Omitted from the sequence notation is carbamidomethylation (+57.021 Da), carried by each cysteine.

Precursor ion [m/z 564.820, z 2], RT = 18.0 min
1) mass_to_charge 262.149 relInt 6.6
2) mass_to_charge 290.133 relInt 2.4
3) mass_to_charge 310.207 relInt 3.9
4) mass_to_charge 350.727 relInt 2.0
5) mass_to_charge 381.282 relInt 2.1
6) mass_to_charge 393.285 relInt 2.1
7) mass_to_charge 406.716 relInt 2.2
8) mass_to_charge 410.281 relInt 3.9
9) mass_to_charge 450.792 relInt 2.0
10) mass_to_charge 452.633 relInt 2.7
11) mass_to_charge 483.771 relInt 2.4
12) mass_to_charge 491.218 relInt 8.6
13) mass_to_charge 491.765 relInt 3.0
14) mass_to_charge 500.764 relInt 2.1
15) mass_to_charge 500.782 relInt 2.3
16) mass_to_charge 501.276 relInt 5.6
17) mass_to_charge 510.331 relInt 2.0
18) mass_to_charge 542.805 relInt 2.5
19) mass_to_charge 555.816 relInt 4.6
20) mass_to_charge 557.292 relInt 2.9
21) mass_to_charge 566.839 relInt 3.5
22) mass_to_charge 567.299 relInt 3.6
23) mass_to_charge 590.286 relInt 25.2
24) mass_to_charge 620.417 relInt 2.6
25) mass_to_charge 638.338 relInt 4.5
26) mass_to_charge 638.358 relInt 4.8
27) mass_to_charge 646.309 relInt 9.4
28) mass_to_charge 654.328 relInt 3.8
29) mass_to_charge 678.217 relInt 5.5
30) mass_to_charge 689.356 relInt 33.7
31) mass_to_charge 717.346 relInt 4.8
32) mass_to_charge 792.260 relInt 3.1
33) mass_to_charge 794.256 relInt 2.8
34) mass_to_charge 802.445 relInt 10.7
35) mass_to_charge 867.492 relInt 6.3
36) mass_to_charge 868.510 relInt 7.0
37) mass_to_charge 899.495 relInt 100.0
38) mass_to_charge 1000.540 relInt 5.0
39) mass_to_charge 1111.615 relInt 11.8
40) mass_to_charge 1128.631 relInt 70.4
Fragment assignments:
ion	m/z
y2	262.149
y4	491.218
y5	590.286
y6	689.356
y7	802.445
y8	899.495
y9	1000.540
y9 2+	500.782
b8	867.492
y9-H2O 2+	491.765
b6-H2O	620.417
precursor-H2O 2+	555.816
precursor	1128.631
ID: KTPIVVNDSR
Probability: 99%
Next best: none
Modified residues: none
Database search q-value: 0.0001
Protein match: Multifunctional fatty acid oxidation complex subunit alpha FadJ (CCNA_00074, A0A0H3C4F3)
Position in protein: 496-505
Residues the ladder does not order: N7-D8, S9-R10

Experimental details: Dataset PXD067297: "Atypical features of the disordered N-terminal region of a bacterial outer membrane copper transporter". The biological material was derived from Caulobacter vibrioides NA1000. Experimental condition: strain: NA1000; medium: PYE. Protease for the digest: trypsin. MS instrument: timsTOF Pro.